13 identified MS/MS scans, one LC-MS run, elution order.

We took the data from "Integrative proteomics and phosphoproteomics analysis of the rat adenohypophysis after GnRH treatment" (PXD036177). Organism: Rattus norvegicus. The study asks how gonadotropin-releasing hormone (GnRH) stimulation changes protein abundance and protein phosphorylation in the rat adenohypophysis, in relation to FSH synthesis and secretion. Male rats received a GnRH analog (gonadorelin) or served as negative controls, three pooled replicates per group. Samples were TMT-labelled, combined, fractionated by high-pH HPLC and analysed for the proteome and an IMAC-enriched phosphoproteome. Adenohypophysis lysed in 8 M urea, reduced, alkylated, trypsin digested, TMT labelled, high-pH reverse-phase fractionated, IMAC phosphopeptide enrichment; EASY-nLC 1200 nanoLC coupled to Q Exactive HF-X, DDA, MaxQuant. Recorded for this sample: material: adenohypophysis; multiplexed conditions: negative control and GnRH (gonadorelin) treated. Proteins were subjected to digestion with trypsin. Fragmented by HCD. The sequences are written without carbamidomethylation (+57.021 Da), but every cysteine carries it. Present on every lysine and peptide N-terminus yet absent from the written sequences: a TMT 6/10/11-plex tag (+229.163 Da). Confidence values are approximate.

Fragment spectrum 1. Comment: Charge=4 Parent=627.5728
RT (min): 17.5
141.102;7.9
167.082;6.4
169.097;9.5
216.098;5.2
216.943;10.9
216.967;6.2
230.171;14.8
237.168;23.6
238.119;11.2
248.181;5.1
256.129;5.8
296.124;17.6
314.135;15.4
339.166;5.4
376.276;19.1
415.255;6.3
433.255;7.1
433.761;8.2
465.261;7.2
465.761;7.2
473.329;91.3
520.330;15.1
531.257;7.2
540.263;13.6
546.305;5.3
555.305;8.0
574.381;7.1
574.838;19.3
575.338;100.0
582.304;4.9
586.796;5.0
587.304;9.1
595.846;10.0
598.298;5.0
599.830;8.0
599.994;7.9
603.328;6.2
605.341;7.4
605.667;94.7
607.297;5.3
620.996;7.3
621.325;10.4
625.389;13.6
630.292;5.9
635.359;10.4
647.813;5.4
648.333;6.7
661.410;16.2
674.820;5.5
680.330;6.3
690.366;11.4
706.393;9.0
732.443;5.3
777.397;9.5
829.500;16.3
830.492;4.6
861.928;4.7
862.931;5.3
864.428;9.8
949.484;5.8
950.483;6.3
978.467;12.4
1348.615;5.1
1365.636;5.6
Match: TSQGSSSNTQSAPSEPASTPK - almost certain
Mods: only the fixed ones | Elemental formula: C97[13C]8H173N27[15N]2O41 | From protein: Zinc finger, MYND-type containing 8 (Zmynd8, A0A8I5XZV4) | Location: 1126-1146 | Organism: Rattus norvegicus | Order not fixed by the main ion series: T1-Q3, T9-A12, P13-E15
Matched peaks: {"376.276": "y1", "473.329": "y2", "237.168": "y2^2", "574.381": "y3", "661.410": "y4", "732.443": "y5", "829.500": "y6", "415.255": "y6^2", "546.305": "b3", "603.328": "b4", "690.366": "b5", "777.397": "b6", "864.428": "b7", "978.467": "b8", "1365.636": "b12", "1348.615": "b12-NH3", "575.338": "a4", "238.119": "internal SAP-H2O", "256.129": "internal SAP", "296.124": "internal PSE-H2O", "314.135": "internal PSE", "230.171": "whole tag"}
Probable second peptide in the scan: RPAM[Oxidation]LDNEADGSK, 3+, precursor 626.66. Ions: y3 520.330, y4 635.359, y5 706.393, y7 949.484

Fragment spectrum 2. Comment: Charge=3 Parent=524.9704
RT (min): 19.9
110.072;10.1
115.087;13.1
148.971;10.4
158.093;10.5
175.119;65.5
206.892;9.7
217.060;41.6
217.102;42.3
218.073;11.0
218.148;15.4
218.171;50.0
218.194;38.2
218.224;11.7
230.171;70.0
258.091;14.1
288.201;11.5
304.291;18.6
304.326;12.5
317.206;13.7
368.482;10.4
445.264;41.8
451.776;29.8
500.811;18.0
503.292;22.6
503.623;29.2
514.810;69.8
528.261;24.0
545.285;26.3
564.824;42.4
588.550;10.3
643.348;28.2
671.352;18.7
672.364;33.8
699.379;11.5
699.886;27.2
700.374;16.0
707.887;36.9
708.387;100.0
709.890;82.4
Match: SQPEKPCLR - almost certain
Mods: only the fixed ones | Elemental formula: C62[13C]8H119N17[15N]2O19S | Order not fixed by the main ion series: P3-E4, P6-C7
Matched peaks: {"175.119": "y1", "288.201": "y2", "545.285": "y4", "451.776": "y5^2", "564.824": "y7^2", "317.206": "b1", "445.264": "b2", "671.352": "b4", "514.810": "b5^2", "643.348": "b7^2", "699.886": "b8^2", "158.093": "y1-NH3", "528.261": "y4-NH3", "230.171": "whole tag"}

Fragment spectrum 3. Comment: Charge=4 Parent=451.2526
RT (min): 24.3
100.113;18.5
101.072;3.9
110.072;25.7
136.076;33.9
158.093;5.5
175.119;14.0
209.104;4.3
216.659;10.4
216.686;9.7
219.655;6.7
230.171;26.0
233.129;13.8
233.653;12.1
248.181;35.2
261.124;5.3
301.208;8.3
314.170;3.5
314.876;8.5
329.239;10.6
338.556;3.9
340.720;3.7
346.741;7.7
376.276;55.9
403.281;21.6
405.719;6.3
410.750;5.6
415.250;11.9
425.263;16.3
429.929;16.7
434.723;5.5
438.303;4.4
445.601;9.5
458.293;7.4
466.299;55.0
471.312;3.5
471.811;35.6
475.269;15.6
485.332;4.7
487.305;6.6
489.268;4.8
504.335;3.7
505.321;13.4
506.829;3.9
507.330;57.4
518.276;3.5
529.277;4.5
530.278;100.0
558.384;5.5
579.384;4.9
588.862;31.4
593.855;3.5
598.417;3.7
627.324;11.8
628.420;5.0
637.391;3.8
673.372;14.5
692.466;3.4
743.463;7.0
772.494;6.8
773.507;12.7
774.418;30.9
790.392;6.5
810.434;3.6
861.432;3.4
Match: DSLHQPQYVEK - highly likely
Mods: only the fixed ones | Elemental formula: C75[13C]8H130N18[15N]2O24 | Order not fixed by the main ion series: D1-Q5, P6-Q7, Y8-V9
Matched peaks: {"376.276": "y1", "505.321": "y2", "810.434": "b5", "405.719": "b5^2", "518.276": "b7^2", "487.305": "y2-H2O", "101.072": "immonium Q", "110.072": "immonium H", "136.076": "immonium Y", "230.171": "whole tag"}

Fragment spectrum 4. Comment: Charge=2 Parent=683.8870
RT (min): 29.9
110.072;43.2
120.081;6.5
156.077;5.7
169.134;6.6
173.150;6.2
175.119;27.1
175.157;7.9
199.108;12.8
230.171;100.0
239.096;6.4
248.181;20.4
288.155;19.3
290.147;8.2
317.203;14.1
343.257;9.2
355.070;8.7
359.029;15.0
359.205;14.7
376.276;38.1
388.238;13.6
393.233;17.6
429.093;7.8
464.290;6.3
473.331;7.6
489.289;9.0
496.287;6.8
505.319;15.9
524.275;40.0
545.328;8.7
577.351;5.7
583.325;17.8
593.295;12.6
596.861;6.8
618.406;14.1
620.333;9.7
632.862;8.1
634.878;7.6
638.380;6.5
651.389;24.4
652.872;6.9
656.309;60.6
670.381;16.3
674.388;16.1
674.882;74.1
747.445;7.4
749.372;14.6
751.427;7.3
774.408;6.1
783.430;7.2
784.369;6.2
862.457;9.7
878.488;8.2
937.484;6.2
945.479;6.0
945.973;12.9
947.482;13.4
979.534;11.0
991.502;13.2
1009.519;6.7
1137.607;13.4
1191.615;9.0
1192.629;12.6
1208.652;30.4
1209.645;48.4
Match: SATMELEK - almost certain
Mods: only the fixed ones | Elemental formula: C53[13C]8H105N11[15N]2O19S | From protein: Microtubule-actin cross-linking factor 1 (Macf1, D3ZHV2) | Location: 3978-3985 | Organism: Rattus norvegicus | Order not fixed by the main ion series: none
Matched peaks: {"376.276": "y1", "505.319": "y2", "618.406": "y3", "747.445": "y4", "878.488": "y5", "979.534": "y6", "317.203": "b1", "388.238": "b2", "489.289": "b3", "620.333": "b4", "749.372": "b5", "862.457": "b6", "991.502": "b7", "674.882": "prec-H2O^2", "230.171": "whole tag"}

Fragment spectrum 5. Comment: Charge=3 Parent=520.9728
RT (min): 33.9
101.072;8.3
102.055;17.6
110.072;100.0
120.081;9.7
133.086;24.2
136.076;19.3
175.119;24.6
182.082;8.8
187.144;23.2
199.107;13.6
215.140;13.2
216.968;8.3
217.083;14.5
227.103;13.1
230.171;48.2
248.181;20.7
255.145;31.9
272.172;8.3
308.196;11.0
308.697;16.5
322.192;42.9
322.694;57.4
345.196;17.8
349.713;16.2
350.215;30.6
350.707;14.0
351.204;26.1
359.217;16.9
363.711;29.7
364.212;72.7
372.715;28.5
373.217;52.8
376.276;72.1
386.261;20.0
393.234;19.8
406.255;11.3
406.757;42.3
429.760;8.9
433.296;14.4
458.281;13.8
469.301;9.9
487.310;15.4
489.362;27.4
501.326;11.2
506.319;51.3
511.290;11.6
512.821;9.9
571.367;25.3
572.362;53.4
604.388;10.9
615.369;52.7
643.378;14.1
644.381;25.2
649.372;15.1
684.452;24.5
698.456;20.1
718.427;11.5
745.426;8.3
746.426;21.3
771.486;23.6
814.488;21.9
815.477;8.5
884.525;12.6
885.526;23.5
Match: GVTQIDNDLK - almost certain
Mods: only the fixed ones | Elemental formula: C62[13C]8H119N15[15N]2O22 | Order not fixed by the main ion series: G1-V2, I5-D6
Matched peaks: {"376.276": "y1", "489.362": "y2", "604.388": "y3", "718.427": "y4", "386.261": "b2", "487.310": "b3", "615.369": "b4", "351.204": "y4-NH3^2", "469.301": "b3-H2O", "101.072": "immonium Q", "230.171": "whole tag"}
Probable second peptide in the scan: DLILSPR, 2+, precursor 521.83. Ions: y1 175.119, y2 272.172, b2 458.281, b3 571.367, b4 684.452, y6 698.456, b5 771.486

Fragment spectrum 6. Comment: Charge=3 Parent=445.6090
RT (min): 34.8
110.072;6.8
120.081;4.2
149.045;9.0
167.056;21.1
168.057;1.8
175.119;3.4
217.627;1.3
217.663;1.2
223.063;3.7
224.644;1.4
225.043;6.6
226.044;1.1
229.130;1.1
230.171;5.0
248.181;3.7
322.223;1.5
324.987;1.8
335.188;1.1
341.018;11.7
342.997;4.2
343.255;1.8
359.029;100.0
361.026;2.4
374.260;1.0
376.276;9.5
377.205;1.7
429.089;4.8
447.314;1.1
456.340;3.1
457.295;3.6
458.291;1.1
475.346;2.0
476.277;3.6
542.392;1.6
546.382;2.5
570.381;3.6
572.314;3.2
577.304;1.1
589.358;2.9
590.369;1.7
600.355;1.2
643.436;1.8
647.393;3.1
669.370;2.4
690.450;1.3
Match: M[Oxidation]VLVGDVK - highly likely
Mods: oxidation on M1 | Elemental formula: C54[13C]8H109N11[15N]2O16S | Order not fixed by the main ion series: none
Matched peaks: {"376.276": "y1", "475.346": "y2", "590.369": "y3", "647.393": "y4", "377.205": "b1", "476.277": "b2", "589.358": "b3", "230.171": "whole tag"}

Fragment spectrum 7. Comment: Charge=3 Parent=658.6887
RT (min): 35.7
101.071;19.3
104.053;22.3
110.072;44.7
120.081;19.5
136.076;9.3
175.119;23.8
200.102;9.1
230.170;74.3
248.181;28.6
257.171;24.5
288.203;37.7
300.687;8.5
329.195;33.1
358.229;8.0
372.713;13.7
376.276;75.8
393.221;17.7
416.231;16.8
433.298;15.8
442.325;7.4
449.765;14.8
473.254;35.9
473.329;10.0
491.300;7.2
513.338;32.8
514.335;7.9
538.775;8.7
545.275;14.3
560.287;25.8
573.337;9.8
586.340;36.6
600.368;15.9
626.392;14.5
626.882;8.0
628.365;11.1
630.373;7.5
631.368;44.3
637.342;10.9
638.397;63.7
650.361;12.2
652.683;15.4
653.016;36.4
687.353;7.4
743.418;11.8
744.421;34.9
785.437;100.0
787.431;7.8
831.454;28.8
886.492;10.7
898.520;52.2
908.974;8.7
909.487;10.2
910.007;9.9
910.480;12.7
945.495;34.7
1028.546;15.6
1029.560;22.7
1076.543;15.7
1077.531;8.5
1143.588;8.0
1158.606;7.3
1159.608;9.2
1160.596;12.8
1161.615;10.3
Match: QDLAQLMNSSGSHK - almost certain
Mods: only the fixed ones | Elemental formula: C77[13C]8H142N22[15N]2O27S | From protein: COP9 signalosome complex subunit 4 (Cops4, Q68FS2) | Location: 7-20 | Organism: Rattus norvegicus | Order not fixed by the main ion series: A4-Q5
Matched peaks: {"376.276": "y1", "513.338": "y2", "257.171": "y2^2", "600.368": "y3", "300.687": "y3^2", "329.195": "y4^2", "744.421": "y5", "372.713": "y5^2", "831.454": "y6", "416.231": "y6^2", "945.495": "y7", "1076.543": "y8", "538.775": "y8^2", "358.229": "b1", "473.254": "b2", "586.340": "b3", "785.437": "b5", "898.520": "b6", "1029.560": "b7", "652.683": "prec-H2O^3", "653.016": "prec-NH3^3", "200.102": "internal AQ", "101.071": "immonium Q", "104.053": "immonium M", "110.072": "immonium H", "230.170": "whole tag"}

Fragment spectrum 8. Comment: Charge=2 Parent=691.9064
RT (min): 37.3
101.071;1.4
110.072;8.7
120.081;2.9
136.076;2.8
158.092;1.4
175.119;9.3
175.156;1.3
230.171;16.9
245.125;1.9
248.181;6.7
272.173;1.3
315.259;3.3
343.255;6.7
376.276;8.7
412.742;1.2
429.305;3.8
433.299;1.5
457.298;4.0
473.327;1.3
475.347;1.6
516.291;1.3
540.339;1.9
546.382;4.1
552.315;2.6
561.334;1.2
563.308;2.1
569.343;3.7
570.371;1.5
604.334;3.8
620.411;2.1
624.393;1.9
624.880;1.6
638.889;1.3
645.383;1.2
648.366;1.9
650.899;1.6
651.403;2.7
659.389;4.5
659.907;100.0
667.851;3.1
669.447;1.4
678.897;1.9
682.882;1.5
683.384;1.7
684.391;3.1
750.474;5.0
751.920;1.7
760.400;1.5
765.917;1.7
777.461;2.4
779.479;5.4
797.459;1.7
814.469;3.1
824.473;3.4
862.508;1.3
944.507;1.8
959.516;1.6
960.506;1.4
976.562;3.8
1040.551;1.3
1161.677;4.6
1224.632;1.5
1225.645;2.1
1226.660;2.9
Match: LNM[Oxidation]PLPPISR - almost certain
Mods: oxidation on M3 | Elemental formula: C59[13C]4H108N15[15N]O16S | Order not fixed by the main ion series: P4-L5, P6-S9
Matched peaks: {"175.119": "y1", "569.343": "y5", "779.479": "y7", "1040.551": "y9", "343.255": "b1", "457.298": "b2", "604.334": "b3", "814.469": "b5", "158.092": "y1-NH3", "245.125": "y2-NH3", "552.315": "y5-NH3", "976.562": "y9-CH4SO", "540.339": "b3-CH4SO", "750.474": "b5-CH4SO", "315.259": "a1", "429.305": "a2", "659.907": "prec-CH4SO^2", "230.171": "whole tag"}

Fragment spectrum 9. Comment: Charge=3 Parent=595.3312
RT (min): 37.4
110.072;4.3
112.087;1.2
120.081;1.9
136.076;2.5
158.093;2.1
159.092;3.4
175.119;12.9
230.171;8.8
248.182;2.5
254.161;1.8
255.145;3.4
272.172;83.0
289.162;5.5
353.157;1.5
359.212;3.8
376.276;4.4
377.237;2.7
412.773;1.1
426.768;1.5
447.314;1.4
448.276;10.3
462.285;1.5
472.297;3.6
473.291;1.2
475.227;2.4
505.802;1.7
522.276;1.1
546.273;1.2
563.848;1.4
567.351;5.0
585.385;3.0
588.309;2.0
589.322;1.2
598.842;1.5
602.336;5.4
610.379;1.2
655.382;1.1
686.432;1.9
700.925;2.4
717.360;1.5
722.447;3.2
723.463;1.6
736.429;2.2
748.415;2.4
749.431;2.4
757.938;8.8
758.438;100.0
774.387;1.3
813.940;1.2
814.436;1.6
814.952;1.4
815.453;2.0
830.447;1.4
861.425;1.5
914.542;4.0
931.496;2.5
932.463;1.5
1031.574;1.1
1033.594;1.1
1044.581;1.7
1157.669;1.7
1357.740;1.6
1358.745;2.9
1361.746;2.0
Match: RPQAAVASWLADGGR - highly likely
Mods: only the fixed ones | Elemental formula: C75[13C]4H127N24[15N]O22 | From protein: Glucoside xylosyltransferase 1 (Gxylt1, Q6GX83) | Location: 39-53 | Organism: Rattus norvegicus | Order not fixed by the main ion series: R1-A5, A11-D12
Matched peaks: {"175.119": "y1", "289.162": "y3", "475.227": "y5", "588.309": "y6", "774.387": "y7", "861.425": "y8", "932.463": "y9", "377.237": "b5^2", "426.768": "b6^2", "462.285": "b7^2", "505.802": "b8^2", "598.842": "b9^2", "655.382": "b10^2", "748.415": "b12^2", "158.093": "y1-NH3", "736.429": "b5-NH3", "589.322": "prec-H2O^3", "112.087": "immonium R-NH3", "159.092": "immonium W", "230.171": "whole tag"}

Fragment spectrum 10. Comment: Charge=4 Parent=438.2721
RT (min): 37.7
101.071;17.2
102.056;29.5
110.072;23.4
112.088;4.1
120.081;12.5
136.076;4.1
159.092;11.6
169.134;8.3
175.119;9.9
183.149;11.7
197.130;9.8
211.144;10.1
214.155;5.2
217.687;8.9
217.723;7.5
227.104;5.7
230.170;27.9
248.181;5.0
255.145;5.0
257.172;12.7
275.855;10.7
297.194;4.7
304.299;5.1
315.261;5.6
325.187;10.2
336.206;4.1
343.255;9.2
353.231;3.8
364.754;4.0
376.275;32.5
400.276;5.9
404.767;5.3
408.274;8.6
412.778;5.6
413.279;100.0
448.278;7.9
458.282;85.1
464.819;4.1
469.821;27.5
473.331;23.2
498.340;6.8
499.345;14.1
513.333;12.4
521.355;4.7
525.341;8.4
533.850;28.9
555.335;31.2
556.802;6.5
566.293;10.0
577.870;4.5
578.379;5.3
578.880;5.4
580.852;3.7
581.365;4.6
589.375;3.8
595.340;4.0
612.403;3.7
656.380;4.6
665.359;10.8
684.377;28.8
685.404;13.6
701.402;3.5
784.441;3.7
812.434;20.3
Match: LDPEQLPVRPK - almost certain
Mods: only the fixed ones | Elemental formula: C74[13C]8H138N18[15N]2O21 | From protein: CD2-associated protein (Cd2ap, F1LRS8) | Location: 447-457 | Organism: Rattus norvegicus | Order not fixed by the main ion series: V8-R9
Matched peaks: {"376.275": "y1", "473.331": "y2", "364.754": "y4^2", "413.279": "y5^2", "275.855": "y5^3", "469.821": "y6^2", "533.850": "y7^2", "343.255": "b1", "458.282": "b2", "555.335": "b3", "684.377": "b4", "812.434": "b5", "612.403": "y3-NH3", "404.767": "y5-NH3^2", "525.341": "y7-NH3^2", "315.261": "a1", "656.380": "a4", "784.441": "a5", "169.134": "internal PV-CO", "183.149": "internal LP-CO", "197.130": "internal PV", "211.144": "internal LP", "227.104": "internal PE", "353.231": "internal PVR", "101.071": "immonium Q", "102.056": "immonium E", "112.088": "immonium R-NH3", "230.170": "whole tag"}

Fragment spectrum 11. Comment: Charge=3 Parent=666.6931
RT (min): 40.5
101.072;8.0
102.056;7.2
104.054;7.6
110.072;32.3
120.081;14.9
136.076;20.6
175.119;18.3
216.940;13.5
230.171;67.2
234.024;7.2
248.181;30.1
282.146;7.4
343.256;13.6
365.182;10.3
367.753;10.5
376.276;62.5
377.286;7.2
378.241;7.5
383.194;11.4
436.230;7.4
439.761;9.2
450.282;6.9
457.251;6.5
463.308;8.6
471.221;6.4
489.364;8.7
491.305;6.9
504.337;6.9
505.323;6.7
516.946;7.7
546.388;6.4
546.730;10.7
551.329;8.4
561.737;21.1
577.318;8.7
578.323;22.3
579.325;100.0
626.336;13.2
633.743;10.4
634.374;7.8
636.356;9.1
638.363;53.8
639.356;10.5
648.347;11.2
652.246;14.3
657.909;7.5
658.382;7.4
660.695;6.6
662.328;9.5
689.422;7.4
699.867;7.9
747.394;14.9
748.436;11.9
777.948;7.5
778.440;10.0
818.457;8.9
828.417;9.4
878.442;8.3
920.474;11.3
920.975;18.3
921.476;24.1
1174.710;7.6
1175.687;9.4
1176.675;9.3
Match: LMASDMIESCVKR - highly likely
Mods: only the fixed ones | Elemental formula: C78[13C]8H150N20[15N]2O25S3 | From protein: Calcium-dependent secretion activator 1 (Cadps, Q62717) | Location: 1034-1046 | Organism: Rattus norvegicus | Order not fixed by the main ion series: M2-D5, I7-E8, S9-K12
Matched peaks: {"175.119": "y1", "439.761": "y5^2", "626.336": "y8^2", "828.417": "y12^2", "343.256": "b1", "747.394": "b5", "878.442": "b6", "660.695": "prec-H2O^3", "102.056": "immonium E", "104.054": "immonium M", "230.171": "whole tag"}

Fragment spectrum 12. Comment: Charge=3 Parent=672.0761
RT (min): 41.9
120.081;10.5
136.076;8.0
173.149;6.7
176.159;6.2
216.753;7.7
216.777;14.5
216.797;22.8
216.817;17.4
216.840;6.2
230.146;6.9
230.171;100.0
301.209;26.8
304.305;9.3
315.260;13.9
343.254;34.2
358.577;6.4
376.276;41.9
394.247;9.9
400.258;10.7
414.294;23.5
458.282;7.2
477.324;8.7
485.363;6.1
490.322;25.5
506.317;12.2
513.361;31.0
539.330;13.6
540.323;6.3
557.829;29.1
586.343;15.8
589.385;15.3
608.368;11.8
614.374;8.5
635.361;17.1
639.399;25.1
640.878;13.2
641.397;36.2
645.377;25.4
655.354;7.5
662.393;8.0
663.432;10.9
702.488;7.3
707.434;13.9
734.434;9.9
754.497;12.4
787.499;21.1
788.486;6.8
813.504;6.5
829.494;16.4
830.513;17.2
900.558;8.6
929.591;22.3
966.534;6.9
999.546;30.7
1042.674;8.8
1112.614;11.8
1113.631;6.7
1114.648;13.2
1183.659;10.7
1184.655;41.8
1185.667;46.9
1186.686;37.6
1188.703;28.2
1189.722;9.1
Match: KPDSLDLPSLNK - highly likely
Mods: only the fixed ones | Elemental formula: C82[13C]12H159N18[15N]3O26 | Order not fixed by the main ion series: K1-D3, S4-D6, P8-L10
Matched peaks: {"376.276": "y1", "490.322": "y2", "787.499": "y5", "394.247": "y5^2", "900.558": "y6", "608.368": "y9^2", "400.258": "b3^2", "1114.648": "b6", "557.829": "b6^2", "614.374": "b7^2", "230.171": "whole tag"}
Probable second peptide in the scan: LYEVMTK, 2+, precursor 671.40. Ions: y2 477.324, b2 506.317, b3 635.361, y4 707.434, b4 734.434, y6 999.546

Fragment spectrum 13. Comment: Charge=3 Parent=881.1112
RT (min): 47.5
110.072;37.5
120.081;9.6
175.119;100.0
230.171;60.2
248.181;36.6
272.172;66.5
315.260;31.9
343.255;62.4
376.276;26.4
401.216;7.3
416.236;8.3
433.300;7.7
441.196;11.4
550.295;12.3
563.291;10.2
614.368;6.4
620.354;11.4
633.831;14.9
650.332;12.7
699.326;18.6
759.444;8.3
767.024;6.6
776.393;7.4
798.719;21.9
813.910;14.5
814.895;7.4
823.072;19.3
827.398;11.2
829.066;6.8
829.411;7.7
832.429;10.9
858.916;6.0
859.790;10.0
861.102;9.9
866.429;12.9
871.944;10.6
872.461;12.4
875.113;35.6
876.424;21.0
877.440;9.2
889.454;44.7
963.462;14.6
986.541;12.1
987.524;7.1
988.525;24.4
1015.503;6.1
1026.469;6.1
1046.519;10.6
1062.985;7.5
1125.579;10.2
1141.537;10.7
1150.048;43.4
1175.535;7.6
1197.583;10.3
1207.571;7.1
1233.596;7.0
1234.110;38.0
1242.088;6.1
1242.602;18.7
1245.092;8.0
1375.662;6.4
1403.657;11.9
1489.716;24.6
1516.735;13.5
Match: ADFSPESPDLDLHVGPDFQGLR - almost certain
Mods: only the fixed ones | Elemental formula: C115[13C]4H178N29[15N]O38 | From protein: Protein-glucosylgalactosylhydroxylysine glucosidase (Pgghg, A6HXL9) | Location: 135-156 | Organism: Rattus norvegicus | Order not fixed by the main ion series: A1-D2, F3-S4, P5-E6, P8-D9, L10-D11, P16-D17, F18-L21
Matched peaks: {"175.119": "y1", "620.354": "y5", "832.429": "y7", "889.454": "y8", "988.525": "y9", "1125.579": "y10", "563.291": "y10^2", "416.236": "b2", "650.332": "b4", "876.424": "b6", "963.462": "b7", "1175.535": "b9", "1403.657": "b11", "1516.735": "b12", "827.398": "b13^2", "1234.110": "b21^2", "1375.662": "a11", "875.113": "prec-H2O^3", "441.196": "internal PDLD", "110.072": "immonium H", "120.081": "immonium F", "230.171": "whole tag"}